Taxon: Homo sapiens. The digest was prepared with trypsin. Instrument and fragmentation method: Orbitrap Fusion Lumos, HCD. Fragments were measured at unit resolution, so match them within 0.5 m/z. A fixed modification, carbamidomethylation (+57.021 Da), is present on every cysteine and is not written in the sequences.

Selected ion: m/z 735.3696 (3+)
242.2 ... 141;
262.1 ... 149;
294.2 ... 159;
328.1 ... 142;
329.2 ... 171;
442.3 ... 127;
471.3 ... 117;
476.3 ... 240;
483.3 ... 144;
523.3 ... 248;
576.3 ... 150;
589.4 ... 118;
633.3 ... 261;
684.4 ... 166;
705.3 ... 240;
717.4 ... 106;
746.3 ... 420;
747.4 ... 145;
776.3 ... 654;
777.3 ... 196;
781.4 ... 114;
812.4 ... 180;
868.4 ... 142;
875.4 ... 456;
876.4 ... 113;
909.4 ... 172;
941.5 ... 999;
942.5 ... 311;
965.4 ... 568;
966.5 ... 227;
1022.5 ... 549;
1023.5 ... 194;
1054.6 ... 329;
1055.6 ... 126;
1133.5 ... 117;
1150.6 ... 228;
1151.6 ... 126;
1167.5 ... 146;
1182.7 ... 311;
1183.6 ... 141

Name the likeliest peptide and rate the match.
* RVLAEDAGEIQFVAENAESR (99%)

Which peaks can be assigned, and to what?
262.1 -> y2, 471.3 -> b9^2, 576.3 -> y5, 684.4 -> b6, 705.3 -> y6, 776.3 -> y7, 777.3 -> y7+i, 812.4 -> b8, 875.4 -> y8, 876.4 -> y8+i, 909.4 -> y17-H2O^2, 941.5 -> b9, 942.5 -> b9+i, 1022.5 -> y9, 1023.5 -> y9+i, 1054.6 -> b10, 1055.6 -> b10+i, 1133.5 -> y10-NH3, 1150.6 -> y10, 1151.6 -> y10+i, 1182.7 -> b11, 1183.6 -> b11+i